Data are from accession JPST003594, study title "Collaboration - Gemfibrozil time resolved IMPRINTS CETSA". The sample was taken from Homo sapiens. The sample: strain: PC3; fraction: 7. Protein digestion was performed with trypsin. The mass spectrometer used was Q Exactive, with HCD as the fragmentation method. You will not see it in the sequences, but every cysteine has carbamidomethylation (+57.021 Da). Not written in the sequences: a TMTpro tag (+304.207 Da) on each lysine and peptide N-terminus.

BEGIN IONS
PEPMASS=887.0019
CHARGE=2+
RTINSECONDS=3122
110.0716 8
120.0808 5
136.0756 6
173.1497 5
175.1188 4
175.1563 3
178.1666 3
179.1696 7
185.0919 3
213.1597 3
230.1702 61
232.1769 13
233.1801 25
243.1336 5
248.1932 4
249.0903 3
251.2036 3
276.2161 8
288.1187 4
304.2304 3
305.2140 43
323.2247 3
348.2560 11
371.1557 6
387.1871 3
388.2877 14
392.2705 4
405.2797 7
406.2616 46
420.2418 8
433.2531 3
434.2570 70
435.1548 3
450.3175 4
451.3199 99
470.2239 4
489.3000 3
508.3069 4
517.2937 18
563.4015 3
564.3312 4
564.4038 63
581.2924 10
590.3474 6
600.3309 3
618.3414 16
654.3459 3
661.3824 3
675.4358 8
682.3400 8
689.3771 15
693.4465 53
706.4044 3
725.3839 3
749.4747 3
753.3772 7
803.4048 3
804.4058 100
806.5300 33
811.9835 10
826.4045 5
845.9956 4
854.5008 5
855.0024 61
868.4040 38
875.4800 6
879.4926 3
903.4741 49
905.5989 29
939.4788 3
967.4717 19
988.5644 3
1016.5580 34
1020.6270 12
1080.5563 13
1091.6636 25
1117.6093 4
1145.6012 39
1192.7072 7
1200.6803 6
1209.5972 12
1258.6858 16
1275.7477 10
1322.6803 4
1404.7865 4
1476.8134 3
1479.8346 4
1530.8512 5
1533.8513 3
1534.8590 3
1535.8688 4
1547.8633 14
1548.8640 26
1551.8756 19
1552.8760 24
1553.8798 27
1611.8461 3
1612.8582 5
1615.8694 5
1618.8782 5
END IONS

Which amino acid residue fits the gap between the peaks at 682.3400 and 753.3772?
The spacing of 71.0372 matches alanine (A), whose residue mass is 71.0371.

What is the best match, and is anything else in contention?
EM[Oxidation]TADVIELK
Confidence in the match: 0.99

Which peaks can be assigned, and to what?
804.4058,b5-CH4SO
451.3199,y1
434.2570,b1
564.4038,y2
855.0024,parent-CH4SO++
693.4465,y3
903.4741,b6-CH4SO
406.2616,a1
305.2140,intact tag
1145.6012,b8-CH4SO
868.4040,b5
1016.5580,b7-CH4SO
806.5300,y4
905.5989,y5
1091.6636,y7
967.4717,b6
517.2937,b2-CH4SO
618.3414,b3-CH4SO
1258.6858,b9-CH4SO
689.3771,b4-CH4SO
1080.5563,b7
1209.5972,b8
1020.6270,y6
581.2924,b2
1275.7477,y9-CH4SO
682.3400,b3
675.4358,y3-H2O
1192.7072,y8
753.3772,b4
1322.6803,b9
288.1187,int TAD
654.3459,a3
939.4788,a6
435.1548,int M[Oxidation]TAD
725.3839,a4
387.1871,int TADV

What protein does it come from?
Isoleucine--tRNA ligase, mitochondrial (IARS2, Q9NSE4), residues 948 to 957.

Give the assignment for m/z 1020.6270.
m/z 1020.6270 is due to y6, that is, the last 6 residues (DVIELK), charge 1+.

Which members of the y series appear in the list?
y1, y2, y3, y4, y5, y6, y7 and y8.